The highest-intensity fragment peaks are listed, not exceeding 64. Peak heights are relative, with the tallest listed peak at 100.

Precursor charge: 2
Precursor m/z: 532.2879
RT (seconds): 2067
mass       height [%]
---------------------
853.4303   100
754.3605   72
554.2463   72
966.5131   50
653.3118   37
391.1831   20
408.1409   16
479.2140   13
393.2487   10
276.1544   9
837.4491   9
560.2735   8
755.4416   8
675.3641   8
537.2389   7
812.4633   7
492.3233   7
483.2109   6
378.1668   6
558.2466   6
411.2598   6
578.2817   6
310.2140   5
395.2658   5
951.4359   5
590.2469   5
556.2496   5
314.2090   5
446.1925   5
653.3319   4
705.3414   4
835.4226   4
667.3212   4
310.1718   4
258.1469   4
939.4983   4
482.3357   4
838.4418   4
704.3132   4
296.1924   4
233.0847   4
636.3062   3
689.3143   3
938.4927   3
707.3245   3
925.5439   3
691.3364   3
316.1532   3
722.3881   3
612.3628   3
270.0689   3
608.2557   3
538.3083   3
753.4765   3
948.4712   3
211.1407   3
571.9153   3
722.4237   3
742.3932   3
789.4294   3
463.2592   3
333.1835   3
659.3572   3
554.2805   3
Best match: PLVTVYDEK 99%
Modified residues: none; Formula: C49H78N10O16; Calculated mass: 1062.5597 Da; Mass error: +1.4 ppm; Intensity explained: 69%; Bonds covered: 7 of 8; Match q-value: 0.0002; Order not fixed by the main ion series: E8-K9
Ion assignments: 853.43 = y7+, 754.36 = y6+, 554.25 = y4+, 966.51 = y8+, 653.31 = y5+, 391.18 = y3+, 408.14 = int(YDE), 479.21 = int(TVYD), 393.25 = b4-H2O+, 276.15 = y2+, 492.32 = b5-H2O+, 378.17 = int(VYD), 411.26 = b4+, 310.21 = b3+, 314.21 = int(LVT), 835.42 = y7-H2O+, 258.15 = y2-H2O+, 211.14 = b2+

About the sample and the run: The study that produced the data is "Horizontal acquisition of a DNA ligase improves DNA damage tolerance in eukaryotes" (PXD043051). The specimen is from Adineta vaga. Experimental condition: material: whole animal soluble protein extract. Digestion protease: trypsin. MS/MS acquired on timsTOF Pro.